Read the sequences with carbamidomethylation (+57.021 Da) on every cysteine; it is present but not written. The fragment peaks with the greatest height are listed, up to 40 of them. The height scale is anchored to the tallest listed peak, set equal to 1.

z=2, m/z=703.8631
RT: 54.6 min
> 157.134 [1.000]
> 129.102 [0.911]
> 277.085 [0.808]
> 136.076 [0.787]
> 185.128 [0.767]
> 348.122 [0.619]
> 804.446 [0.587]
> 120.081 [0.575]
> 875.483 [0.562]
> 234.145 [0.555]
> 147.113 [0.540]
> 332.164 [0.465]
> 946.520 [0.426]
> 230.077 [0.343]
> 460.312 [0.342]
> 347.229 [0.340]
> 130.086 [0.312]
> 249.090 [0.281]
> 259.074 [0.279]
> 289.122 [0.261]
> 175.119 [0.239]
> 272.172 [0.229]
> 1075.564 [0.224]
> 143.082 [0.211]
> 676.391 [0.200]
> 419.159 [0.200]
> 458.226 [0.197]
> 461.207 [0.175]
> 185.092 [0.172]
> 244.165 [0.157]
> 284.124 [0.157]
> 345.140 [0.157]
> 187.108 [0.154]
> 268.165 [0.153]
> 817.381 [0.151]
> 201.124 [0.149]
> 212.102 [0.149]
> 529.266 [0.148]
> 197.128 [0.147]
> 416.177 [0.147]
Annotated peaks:
mz,ion
147.113,y_1
234.145,y_2
347.229,y_3
460.312,y_4
676.391,y_6
804.446,y_8
875.483,y_9
946.520,y_10
1075.564,y_11
185.128,b_2
332.164,b_3
461.207,b_4
129.102,y_1-H2O
130.086,y_1-NH3
268.165,b_3-CH4SO
157.134,a_2
143.082,internal AA
201.124,internal LS
249.090,internal M(+15.99)E-CO
259.074,internal M(+15.99)E-H2O
277.085,internal M(+15.99)E
345.140,internal GATD
348.122,internal M(+15.99)EA
419.159,internal M(+15.99)EAA
Candidate: AIM(+15.99)EAAGATDLLSK (99%)
Theoretical neutral mass: 1405.7123 Da
Precursor mass error: -0.5 ppm
Matched intensity: 72%
Cleavages seen: 10 of 13
Taxon: Treponema denticola
Residues whose order the peaks leave open: A1-I2, G7-A8, T9-D10

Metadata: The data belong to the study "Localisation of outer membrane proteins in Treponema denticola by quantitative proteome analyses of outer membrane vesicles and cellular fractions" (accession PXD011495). Taxon: Treponema denticola ATCC 35405. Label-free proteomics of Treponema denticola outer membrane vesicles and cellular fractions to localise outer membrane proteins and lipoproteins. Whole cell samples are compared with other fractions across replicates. Conditions of this sample: strain: ATCC 35405. Proteins were cut into peptides with trypsin. The peptides were measured on Q Exactive.